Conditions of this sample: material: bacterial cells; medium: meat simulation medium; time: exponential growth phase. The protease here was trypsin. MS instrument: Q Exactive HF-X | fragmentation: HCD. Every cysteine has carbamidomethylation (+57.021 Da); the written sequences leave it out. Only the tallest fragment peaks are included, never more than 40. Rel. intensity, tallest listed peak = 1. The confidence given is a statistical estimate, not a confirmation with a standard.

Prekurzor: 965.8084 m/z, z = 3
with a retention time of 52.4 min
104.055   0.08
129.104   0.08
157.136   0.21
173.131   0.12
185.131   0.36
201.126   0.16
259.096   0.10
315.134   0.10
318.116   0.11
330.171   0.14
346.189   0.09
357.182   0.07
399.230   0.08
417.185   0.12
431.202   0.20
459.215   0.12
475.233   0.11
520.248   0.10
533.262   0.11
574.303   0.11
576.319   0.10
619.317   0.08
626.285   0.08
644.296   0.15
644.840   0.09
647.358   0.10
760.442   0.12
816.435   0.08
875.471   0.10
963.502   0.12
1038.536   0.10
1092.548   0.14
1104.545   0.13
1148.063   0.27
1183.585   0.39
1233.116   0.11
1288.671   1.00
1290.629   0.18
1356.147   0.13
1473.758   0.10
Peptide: IAMDVASSEFYDKETGLYDLASEGRK
Est. probability: 0.90
Modified residues: none | Calculated mass: 2894.3644 Da | Precursor mass error: +13.4 ppm | Share of listed intensity explained: 47% | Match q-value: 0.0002 | From protein: Enolase (eno, A0A2R7ZY60) | Species: Carnobacterium divergens | Neutral mass: 2894.403 Da | Residues whose order the peaks leave open: I1-A2, S8-L17, S22-K26
Fragment matches: y5 576.319; y6 647.358; y7 760.442; y8 875.471; y9 1038.536; y19++ 1104.545; y20++ 1148.063; y21++ 1183.585; y22++ 1233.116; y23++ 1290.629; y24++ 1356.147; b2 185.131; b4 431.202; y1-H2O 129.104; a2 157.136; int(AMD) 318.116; int(AMDV) 417.185; imm(M) 104.055
Likely interfering peptide: TLDEGQPVEFEIVEGNR/2 at m/z 966.48, with b3 330.171; y3 346.189; b4 459.215; y4 475.233; y5 574.303; b6 644.296; y7 816.435; y8 963.502; y9 1092.548; y11 1288.671; y13 1473.758